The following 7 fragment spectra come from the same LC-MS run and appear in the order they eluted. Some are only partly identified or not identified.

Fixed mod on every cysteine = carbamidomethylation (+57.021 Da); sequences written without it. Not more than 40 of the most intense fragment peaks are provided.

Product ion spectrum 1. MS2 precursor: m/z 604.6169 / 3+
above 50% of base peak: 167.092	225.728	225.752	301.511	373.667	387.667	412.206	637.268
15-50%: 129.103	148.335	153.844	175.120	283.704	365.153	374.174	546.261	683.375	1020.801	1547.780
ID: unassigned

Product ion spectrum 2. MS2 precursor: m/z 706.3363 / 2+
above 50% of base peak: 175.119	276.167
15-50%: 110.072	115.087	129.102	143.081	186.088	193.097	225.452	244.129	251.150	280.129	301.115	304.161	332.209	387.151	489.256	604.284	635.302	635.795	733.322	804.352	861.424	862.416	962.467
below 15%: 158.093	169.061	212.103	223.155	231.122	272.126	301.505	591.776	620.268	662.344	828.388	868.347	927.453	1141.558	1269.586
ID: unidentified

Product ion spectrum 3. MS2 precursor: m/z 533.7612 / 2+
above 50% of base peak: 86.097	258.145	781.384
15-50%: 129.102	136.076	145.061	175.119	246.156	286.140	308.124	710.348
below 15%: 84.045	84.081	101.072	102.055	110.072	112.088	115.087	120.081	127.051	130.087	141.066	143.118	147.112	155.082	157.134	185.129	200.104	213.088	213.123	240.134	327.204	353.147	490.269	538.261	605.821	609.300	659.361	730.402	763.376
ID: unidentified

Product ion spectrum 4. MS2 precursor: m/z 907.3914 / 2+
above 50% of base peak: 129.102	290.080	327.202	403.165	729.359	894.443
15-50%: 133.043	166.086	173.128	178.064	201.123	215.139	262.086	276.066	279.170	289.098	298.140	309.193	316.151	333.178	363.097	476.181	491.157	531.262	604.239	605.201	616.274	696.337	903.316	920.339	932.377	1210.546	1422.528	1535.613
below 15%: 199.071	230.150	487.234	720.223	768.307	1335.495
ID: no confident match

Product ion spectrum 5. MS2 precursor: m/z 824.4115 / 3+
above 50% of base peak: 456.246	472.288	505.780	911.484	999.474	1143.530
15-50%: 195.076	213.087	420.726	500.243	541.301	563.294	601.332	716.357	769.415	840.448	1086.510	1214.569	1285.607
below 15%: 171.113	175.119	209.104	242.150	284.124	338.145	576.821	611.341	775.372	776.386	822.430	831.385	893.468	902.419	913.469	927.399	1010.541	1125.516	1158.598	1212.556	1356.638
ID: no peptide assigned

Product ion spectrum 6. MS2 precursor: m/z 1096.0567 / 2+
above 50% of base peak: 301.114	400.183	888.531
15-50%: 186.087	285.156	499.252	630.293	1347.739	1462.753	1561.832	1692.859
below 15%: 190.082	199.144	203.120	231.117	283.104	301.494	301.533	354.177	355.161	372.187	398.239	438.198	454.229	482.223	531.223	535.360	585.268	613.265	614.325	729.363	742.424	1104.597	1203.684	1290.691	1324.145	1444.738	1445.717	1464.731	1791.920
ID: not identified

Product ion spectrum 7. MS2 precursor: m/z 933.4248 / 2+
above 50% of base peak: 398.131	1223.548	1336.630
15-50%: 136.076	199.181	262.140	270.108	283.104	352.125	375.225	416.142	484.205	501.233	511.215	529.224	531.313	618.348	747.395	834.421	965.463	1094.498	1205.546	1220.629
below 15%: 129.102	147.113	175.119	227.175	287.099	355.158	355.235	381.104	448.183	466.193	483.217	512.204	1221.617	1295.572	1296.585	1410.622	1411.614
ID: unassigned

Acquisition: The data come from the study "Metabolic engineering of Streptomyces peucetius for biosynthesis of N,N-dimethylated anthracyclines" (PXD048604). The sample was sourced from Streptomyces peucetius subsp. caesius. Proteolysis was carried out with trypsin. Instrument: Q Exactive HF (fragmentation by HCD).